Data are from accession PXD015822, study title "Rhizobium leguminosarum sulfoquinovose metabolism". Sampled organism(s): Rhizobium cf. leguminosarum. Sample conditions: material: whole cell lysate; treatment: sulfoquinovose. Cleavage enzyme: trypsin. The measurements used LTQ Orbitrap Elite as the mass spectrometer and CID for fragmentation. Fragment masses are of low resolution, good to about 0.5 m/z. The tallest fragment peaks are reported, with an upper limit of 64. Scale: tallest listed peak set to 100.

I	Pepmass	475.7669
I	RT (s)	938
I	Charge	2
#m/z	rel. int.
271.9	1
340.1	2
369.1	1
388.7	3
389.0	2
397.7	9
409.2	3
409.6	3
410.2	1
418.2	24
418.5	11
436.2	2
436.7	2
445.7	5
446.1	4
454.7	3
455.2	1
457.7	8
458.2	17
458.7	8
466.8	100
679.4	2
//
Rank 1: DRGPRPPR (confidence 95%)
Modifications: none
Chemical formula: C39H67N17O11
Share of listed intensity explained: 61%
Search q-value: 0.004
Precursor neutral mass: 949.519 Da
Peak annotations: y3 (369.1) | y7^2 (418.2) | b4-NH3 (409.2) | parent-H2O^2 (466.8)